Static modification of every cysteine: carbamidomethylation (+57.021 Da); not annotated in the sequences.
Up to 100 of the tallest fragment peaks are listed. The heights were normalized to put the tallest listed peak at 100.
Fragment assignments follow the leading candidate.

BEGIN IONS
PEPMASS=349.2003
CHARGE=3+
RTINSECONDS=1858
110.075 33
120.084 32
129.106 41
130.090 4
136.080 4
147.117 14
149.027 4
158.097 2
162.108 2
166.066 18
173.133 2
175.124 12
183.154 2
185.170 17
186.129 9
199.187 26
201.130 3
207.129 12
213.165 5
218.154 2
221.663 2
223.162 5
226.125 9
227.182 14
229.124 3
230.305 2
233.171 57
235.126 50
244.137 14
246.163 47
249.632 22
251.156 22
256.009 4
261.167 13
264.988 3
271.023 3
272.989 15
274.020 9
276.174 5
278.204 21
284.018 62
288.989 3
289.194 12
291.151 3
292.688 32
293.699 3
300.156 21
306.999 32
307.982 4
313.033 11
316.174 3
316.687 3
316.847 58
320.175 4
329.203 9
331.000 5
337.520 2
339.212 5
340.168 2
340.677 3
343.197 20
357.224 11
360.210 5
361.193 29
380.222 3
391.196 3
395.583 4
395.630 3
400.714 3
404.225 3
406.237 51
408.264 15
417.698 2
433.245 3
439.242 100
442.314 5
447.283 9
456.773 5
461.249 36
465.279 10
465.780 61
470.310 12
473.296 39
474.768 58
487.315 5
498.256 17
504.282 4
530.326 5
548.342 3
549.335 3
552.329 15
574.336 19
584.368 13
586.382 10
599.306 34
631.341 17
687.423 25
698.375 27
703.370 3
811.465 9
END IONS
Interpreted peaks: 811.465: y7; 406.237: y7(2+); 474.768: y8(2+) +H; 439.242: y4-H2O; 343.197: parent-H2O(3+)
Best candidate: PHLLQPNAR
Assignment confidence: toss-up
Could also be: none found
Measured neutral mass: 1044.579 Da

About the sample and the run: Organism: Homo sapiens. The peptide ions were fragmented by HCD.